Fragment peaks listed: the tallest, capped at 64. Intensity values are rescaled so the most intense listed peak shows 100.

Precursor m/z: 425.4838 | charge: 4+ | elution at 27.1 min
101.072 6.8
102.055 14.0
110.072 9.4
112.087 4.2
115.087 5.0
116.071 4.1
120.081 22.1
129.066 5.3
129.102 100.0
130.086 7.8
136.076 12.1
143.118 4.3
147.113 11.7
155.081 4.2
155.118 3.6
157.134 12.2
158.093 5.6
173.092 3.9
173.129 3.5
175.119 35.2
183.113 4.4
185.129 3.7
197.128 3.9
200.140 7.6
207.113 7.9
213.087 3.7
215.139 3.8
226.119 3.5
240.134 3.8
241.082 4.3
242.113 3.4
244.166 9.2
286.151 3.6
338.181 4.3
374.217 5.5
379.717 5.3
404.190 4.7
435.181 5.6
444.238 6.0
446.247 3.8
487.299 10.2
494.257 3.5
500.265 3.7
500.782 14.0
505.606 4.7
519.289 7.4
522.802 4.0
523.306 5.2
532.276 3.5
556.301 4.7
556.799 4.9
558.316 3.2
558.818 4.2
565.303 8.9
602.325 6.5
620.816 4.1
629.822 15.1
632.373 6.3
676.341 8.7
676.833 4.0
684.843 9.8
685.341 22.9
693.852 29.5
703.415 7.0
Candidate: LAKQEELERDLAQR
Match confidence: 0.99
Modifications: none | Elemental formula: C71H123N23O25 | Calculated monoisotopic mass: 1697.9060 Da | Cleavages seen: 11 of 13 | Taxon: Homo sapiens | Observed mass: 1697.906 Da | Order taken from the database: L1-A2, A12-Q13
Explained peaks: 175.119 [y_1] | 693.852 [y_11(2+)] | 685.341 [y_11-NH3(2+)] | 629.822 [y_10(2+)] | 102.055 [imm. E] | 500.782 [y_8(2+)] | 157.134 [a_2] | 487.299 [y_4] | 684.843 [y_11-H2O(2+)] | 565.303 [y_9(2+)] | 101.072 [imm. Q] | 602.325 [y_5] | 444.238 [y_7(2+)] | 158.093 [y_1-NH3] | 374.217 [y_3] | 379.717 [y_6(2+)] | 556.799 [y_9-H2O(2+) iso1] | 556.301 [y_9-H2O(2+)] | 505.606 [y_12(3+)] | 112.087 [imm. R-NH3] | 620.816 [y_10-H2O(2+)] | 185.129 [b_2] | 286.151 [y_2-NH3]

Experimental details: Sampled organism(s): Homo sapiens. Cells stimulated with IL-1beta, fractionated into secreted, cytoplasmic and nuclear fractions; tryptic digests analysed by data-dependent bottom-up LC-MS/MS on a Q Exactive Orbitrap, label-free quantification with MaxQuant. Recorded for this sample: strain: HUVEC (primary human umbilical vein endothelial cells); material: endothelial cells; treatment: interleukin 1-beta; extract: nuclear protein fraction; method: label-free DDA, Q Exactive. Digest: trypsin. Fragmentation used: HCD.